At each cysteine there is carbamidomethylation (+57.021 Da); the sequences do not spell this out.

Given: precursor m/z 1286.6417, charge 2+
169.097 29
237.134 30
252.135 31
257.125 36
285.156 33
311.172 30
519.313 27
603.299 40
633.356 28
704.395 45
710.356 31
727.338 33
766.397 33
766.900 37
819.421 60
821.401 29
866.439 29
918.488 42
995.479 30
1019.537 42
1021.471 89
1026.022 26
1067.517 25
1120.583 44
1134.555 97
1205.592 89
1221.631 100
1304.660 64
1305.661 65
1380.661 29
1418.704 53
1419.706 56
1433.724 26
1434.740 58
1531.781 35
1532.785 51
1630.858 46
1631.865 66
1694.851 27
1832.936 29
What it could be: unknown

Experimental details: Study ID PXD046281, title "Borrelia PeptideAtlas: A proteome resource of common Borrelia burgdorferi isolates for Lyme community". Organism: Borreliella burgdorferi. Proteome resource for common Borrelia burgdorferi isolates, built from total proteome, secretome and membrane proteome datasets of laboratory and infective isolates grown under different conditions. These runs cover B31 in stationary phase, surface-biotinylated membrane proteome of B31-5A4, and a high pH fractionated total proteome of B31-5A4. Conditions of this sample: run type: fraction series; strain: B31-5A4; extract: total proteome, high pH reversed-phase fractionation; fraction: fraction 7.